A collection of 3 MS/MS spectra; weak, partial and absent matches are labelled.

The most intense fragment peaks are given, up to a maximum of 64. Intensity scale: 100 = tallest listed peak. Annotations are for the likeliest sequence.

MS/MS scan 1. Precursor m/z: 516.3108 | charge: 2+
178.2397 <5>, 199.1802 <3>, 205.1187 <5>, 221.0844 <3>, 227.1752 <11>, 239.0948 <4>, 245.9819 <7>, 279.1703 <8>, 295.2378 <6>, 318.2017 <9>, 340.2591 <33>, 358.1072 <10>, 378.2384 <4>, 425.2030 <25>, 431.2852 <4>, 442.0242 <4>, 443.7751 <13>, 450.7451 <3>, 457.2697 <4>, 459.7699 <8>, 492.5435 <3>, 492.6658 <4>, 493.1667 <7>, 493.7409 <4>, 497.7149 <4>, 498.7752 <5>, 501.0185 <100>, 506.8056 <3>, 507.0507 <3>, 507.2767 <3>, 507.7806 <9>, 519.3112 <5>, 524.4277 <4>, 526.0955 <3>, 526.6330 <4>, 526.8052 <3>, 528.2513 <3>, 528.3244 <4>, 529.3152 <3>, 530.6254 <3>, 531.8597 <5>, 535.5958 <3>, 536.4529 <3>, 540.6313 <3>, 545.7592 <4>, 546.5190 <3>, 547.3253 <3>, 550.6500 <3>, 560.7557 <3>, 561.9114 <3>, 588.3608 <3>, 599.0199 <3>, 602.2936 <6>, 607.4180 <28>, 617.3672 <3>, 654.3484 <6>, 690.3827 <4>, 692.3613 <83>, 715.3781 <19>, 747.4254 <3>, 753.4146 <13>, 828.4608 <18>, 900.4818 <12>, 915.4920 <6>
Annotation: 425.2030 (y4), 692.3613 (y7), 227.1752 (b2), 340.2591 (b3), 607.4180 (b6), 199.1802 (a2)
Best hit: LLIPGLATAY
Est. probability: 60%
Observed mass: 1030.607 Da

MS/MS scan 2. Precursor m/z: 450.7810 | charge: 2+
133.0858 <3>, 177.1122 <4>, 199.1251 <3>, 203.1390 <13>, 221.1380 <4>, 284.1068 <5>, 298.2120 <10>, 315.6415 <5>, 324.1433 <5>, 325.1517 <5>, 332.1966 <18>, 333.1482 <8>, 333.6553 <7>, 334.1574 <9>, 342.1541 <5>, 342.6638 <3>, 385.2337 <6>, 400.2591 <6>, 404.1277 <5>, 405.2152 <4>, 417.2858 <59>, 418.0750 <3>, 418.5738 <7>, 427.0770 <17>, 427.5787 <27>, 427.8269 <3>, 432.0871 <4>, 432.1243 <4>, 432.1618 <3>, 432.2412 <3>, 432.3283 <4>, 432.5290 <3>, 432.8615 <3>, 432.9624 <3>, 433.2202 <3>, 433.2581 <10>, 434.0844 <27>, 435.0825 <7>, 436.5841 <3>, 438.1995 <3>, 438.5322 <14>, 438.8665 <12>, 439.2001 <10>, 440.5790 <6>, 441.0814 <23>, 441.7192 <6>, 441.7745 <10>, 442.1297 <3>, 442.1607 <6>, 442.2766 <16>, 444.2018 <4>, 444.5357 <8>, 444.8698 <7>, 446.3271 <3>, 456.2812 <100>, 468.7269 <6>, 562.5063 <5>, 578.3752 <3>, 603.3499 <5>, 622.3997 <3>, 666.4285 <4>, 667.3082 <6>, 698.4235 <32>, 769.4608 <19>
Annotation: 203.1390 (y2), 456.2812 (y5), 603.3499 (y6), 298.2120 (b3), 698.4235 (b7), 769.4608 (b8), 441.7745 (p-18^2+), 332.1966 (int(ALF))
Best hit: LALFPGVAL
Est. probability: 85%
Modifications: none | Intensity explained: 32% | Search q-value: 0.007 | Organism: Homo sapiens | Observed mass: 899.547 Da

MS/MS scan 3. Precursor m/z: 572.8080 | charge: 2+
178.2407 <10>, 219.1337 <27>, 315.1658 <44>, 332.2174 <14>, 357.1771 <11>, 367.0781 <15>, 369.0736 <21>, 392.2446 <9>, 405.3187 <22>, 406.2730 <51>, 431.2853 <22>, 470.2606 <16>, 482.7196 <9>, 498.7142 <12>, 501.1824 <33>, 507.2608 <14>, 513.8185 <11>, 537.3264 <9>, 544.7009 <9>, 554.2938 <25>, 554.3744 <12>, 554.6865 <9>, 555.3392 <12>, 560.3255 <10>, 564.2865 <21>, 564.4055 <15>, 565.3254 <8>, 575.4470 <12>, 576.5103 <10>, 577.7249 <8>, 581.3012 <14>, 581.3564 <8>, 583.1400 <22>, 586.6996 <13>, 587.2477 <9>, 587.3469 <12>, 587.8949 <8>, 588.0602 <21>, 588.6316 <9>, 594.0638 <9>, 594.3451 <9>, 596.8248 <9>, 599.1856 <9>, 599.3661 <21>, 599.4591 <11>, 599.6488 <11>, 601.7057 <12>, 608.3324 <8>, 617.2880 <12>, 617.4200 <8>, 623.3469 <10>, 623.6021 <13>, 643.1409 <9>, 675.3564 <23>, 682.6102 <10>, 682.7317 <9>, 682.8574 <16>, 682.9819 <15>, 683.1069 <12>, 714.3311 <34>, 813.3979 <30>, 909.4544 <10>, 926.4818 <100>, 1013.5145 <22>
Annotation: 219.1337 (y2), 332.2174 (y3), 431.2853 (y4), 560.3255 (y5), 675.3564 (y6), 357.1771 (b3), 470.2606 (b4), 714.3311 (b6), 813.3979 (b7), 926.4818 (b8), 1013.5145 (b9), 909.4544 (b8-17)
Best hit: NEILDEVISL
Est. probability: 98%
Modifications: none | Intensity explained: 30% | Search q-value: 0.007 | Organism: Homo sapiens | Observed mass: 1143.601 Da

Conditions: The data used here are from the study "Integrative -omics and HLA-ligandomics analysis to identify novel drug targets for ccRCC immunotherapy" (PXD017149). The biological material was derived from Homo sapiens. The sample: material: non-tumor kidney tissue; clinical group: non-tumor tissue of ccRCC patient. No protease was added before measurement. Fragment spectra were generated by CID and measured on LTQ Orbitrap.